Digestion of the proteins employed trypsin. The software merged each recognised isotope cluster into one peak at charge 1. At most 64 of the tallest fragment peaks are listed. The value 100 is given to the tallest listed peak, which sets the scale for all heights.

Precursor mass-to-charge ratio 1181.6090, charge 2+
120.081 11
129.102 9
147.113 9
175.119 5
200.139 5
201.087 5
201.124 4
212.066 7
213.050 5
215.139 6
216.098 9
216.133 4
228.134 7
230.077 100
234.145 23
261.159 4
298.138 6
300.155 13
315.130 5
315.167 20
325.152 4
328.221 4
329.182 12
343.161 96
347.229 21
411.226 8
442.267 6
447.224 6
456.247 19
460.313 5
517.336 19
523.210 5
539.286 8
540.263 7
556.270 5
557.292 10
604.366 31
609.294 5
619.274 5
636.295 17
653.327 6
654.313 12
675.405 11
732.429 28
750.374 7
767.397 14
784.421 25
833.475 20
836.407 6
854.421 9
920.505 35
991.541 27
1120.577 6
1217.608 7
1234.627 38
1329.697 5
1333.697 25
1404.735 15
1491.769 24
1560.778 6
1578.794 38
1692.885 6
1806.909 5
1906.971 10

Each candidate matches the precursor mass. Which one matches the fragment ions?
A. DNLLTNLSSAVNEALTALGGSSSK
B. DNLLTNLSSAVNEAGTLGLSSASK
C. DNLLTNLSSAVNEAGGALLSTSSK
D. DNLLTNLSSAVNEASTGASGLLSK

The answer is D.

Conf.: confident, 99%
Fragment ions:
129.102 y1-H2O
147.113 y1
200.139 internal NL-CO
201.087 internal EA
201.124 internal LS
212.066 b2-H2O
213.050 b2-NH3
215.139 internal LT
216.098 internal TN
216.133 y2-H2O
228.134 internal NL
230.077 b2
234.145 y2
315.130 internal NEA
315.167 a3
325.152 b3-H2O
328.221 internal LLT
329.182 internal LTN
343.161 b3
347.229 y3
442.267 internal NLLT
456.247 b4
460.313 y4
517.336 y5
539.286 b5-H2O
540.263 b5-NH3
557.292 b5
604.366 y6
653.327 b6-H2O
654.313 b6-NH3
675.405 y7
732.429 y8
767.397 b7-NH3
784.421 b7
833.475 y9
854.421 b8-NH3
920.505 y10
991.541 y11
1120.577 y12
1217.608 y13-NH3
1234.627 y13
1333.697 y14
1404.735 y15
1491.769 y16
1560.778 y17-H2O
1578.794 y17
1906.971 y20